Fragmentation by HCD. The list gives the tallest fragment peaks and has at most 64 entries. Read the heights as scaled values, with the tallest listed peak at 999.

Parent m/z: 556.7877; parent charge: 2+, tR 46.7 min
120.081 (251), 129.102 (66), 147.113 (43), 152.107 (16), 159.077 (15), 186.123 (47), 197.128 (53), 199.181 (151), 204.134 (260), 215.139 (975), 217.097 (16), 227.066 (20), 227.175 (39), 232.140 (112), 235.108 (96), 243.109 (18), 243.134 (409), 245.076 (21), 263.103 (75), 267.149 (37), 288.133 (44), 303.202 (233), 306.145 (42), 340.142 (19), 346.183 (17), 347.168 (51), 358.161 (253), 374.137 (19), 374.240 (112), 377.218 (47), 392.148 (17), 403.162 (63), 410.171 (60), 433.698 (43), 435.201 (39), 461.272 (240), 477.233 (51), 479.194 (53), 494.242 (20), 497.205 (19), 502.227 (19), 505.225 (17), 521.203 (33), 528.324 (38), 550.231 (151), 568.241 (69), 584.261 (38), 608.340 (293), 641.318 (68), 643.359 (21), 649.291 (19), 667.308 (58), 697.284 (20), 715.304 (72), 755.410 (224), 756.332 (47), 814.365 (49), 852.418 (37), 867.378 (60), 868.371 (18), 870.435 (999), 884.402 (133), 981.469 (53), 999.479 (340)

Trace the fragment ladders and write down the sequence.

The precursor appears at m/z 556.7877 with charge 2+; its neutral mass is 1111.561 Da.

Start at 19.018 (water plus a proton) and follow the y series from the C-terminus:
y1 147.113: +128.095 = K
y2 204.134: +57.021 = G
y3 303.202: +99.068 = V
y4 374.240: +71.038 = A
y5 461.272: +87.032 = S
y6 608.340: +147.068 = F
y7 755.410: +147.070 = F
y8 870.435: +115.025 = D
y9 999.479: +129.044 = E
Mass difference, last y ion to MH+: 113.09 = L/I

With a proton (1.007) as the starting point, the b ladder from the N-terminus reads:
b2 243.134: +242.127 = tentatively E + L/I, or K + N, order unknown
b3 358.161: +115.027 = D
b4 505.225: +147.064 = F

The spectrum is assigned to LEDFFSAVGK, calculated mass 1111.555 Da. The ladders do not distinguish L from I.

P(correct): 99%
Fragment annotation: y8 870.435, a2 215.139, b2 243.134, y9 999.479, y6 608.340, y2 204.134, b3 358.161, immonium F 120.081, y5 461.272, y3 303.202, y7 755.410, y4 374.240, FS internal 235.108, DF internal 263.103, y1-18 129.102, DFF internal 410.171, y9-18 981.469, a4 477.233, y2-18 186.123, FSA-18 internal 288.133, y1 147.113, FSA internal 306.145, y8-18 852.418, ED internal 245.076, ED-18 internal 227.066, DFFS internal 497.205, EDF-18 internal 374.137, EDF internal 392.148, b4 505.225, FS-18 internal 217.097, SA internal 159.077